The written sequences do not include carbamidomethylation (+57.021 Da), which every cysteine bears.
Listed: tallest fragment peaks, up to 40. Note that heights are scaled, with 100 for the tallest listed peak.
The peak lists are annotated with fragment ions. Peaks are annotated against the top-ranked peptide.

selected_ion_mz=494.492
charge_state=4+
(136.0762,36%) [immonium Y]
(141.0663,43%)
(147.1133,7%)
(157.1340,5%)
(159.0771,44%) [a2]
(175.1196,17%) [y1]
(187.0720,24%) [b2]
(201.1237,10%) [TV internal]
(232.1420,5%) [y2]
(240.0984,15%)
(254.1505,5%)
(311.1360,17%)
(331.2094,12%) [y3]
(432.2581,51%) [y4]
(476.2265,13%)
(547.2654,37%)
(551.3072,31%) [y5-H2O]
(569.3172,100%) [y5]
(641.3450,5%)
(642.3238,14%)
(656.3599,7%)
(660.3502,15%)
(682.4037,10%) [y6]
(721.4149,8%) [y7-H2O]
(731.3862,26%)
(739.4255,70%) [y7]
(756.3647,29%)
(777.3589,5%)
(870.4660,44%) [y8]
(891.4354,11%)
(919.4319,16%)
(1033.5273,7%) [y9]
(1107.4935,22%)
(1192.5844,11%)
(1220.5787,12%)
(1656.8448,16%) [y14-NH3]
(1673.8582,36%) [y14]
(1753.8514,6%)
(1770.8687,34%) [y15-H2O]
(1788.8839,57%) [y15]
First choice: GEDLREQNYMGIHTVGR
Est. probability: 99%
Other possibilities: -
Matched intensity: 66%
Cleavages seen: 11 of 16
Neutral mass: 1973.939 Da

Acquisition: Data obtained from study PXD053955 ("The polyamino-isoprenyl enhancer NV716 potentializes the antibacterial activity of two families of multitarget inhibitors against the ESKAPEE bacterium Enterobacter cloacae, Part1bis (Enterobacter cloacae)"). The material is from Enterobacter cloacae. Recorded for this sample: strain: ATCC 23355; material: cell lysate; extract: streptavidin enrichment of click-labelled proteins. Enzymatic digestion was performed using trypsin. MS instrument: Q Exactive Plus. Note that fragments of known charge are reported as if singly charged.